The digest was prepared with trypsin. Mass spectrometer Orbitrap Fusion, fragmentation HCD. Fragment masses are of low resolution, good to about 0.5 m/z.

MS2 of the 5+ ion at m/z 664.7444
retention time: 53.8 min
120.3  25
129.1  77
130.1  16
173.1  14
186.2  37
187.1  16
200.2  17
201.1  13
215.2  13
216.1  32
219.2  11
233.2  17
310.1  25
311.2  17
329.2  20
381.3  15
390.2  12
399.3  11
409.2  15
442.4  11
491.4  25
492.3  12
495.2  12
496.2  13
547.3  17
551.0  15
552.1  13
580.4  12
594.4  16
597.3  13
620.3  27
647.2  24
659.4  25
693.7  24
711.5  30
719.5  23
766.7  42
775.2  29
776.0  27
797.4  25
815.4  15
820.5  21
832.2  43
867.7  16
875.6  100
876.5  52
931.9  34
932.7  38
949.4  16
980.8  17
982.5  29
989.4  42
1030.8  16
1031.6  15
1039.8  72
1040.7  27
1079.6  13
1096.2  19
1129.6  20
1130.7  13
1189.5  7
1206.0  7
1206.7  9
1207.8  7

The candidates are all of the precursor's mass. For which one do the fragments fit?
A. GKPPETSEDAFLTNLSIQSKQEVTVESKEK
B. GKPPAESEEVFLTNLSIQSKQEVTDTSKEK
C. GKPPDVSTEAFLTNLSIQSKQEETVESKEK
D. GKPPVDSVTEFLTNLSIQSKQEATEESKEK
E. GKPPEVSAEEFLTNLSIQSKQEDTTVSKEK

C, that is, GKPPDVSTEAFLTNLSIQSKQEETVESKEK. The b and y ion matches total 10 for A, 8 for B, 24 for C, 6 for D and 9 for E.

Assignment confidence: 99%
Ion assignments: 491.4 y(4), 620.3 y(5) +E, 719.5 y(6) +V, 820.5 y(7) +T, 949.4 y(8) +E, 1206.7 y(10) +QE, 711.5 y(12)^2 +SK, 832.2 y(14)^2 +IQ, 875.6 y(15)^2 +S, 931.9 y(16)^2 +L, 989.4 y(17)^2 +N, 1039.8 y(18)^2 +T, 693.7 y(18)^3, 1096.2 y(19)^2 +L, 186.2 b(2) +GK, 495.2 b(5) +PPD, 594.4 b(6) +V, 982.5 b(10), 1129.6 b(11) +F, 129.1 y(1)-18, 1189.5 y(10)-17, 120.3 imm F, 1130.7 b(11) 13C, 1207.8 y(10) 13C